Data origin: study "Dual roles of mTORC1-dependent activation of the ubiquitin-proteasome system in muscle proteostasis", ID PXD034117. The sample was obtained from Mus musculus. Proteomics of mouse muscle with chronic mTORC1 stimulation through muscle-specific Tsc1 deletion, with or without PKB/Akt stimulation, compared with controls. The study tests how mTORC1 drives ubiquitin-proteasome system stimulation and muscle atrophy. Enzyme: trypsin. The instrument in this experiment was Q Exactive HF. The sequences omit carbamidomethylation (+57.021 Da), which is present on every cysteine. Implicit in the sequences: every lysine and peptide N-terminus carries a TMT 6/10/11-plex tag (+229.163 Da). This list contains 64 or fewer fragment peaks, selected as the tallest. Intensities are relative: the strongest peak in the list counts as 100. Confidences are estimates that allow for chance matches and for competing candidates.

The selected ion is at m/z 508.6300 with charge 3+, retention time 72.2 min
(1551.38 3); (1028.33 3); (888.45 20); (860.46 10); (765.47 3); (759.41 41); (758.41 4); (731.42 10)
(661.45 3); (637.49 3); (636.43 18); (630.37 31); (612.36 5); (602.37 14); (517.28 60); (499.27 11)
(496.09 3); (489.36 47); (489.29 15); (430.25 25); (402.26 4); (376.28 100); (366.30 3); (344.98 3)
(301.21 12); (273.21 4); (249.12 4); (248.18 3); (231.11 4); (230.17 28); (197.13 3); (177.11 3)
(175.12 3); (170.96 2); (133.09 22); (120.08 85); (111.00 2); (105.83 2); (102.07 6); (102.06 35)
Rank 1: AESLEEFIK
Match probability: 0.99
Modifications: only the fixed ones
Chemical formula: C64[13C]8H116N12[15N]2O21
Error: +2.2 ppm
Matched intensity: 88%
Protein's organism: Mus musculus
Precursor neutral mass: 1522.868 Da
Order taken from the database: none
Assignments: y1 +K = 376.28, y2 +I = 489.36, y3 +F = 636.43, y4 +E = 765.47, b1 +A = 301.21, b2 +E = 430.25, b3 +S = 517.28, b4 +L = 630.37, b5 +E = 759.41, b6 +E = 888.45, b3-H2O = 499.27, b4-H2O = 612.36, a1 = 273.21, a2 = 402.26, a3 = 489.29, a4 = 602.37, a5 = 731.42, a6 = 860.46, imm E = 102.06, imm F = 120.08, whole tag = 230.17